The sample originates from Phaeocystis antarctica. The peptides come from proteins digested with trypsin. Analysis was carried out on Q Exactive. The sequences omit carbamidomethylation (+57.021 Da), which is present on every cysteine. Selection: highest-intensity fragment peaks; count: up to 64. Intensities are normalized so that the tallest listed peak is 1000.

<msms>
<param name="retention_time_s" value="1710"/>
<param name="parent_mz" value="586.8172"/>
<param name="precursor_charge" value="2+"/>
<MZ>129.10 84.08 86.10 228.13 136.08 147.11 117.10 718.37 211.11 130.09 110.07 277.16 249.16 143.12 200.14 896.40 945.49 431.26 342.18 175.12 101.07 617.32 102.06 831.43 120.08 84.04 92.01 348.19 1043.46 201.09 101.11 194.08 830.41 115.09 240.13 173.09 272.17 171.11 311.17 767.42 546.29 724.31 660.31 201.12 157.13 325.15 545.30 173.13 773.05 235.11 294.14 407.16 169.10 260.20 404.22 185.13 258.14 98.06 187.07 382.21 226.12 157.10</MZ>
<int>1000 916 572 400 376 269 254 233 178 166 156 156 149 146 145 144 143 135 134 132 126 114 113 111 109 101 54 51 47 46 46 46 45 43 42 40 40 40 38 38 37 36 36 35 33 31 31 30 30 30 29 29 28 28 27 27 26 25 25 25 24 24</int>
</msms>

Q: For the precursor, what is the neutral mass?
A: 1171.620 Da, from (m/z − 1.00728) × 2.

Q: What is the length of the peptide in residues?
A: 11 amino acid residues.

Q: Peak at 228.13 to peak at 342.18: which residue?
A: The match is asparagine (N): gap 114.05, residue mass 114.04.

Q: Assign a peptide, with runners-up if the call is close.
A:
  VQNITADGNLK (prob. 99%)

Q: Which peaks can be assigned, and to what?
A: {"147.11": "y1", "260.20": "y2", "431.26": "y4", "546.29": "y5", "617.32": "y6", "718.37": "y7", "945.49": "y9", "228.13": "b2", "342.18": "b3", "129.10": "y1-H2O", "130.09": "y1-NH3", "211.11": "b2-NH3", "325.15": "b3-NH3", "896.40": "b9-NH3", "200.14": "a2", "84.04": "Imm-Q-NH3", "84.08": "Imm-K-NH3", "86.10": "Imm-L/I", "101.07": "Imm-Q", "101.11": "Imm-K"}

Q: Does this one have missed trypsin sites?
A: No.

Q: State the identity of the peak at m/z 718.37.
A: What appears at m/z 718.37 is y7, namely the last 7 residues (TADGNLK), charge 1+.

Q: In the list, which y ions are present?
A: y1, y2, y4, y5, y6, y7 and y9.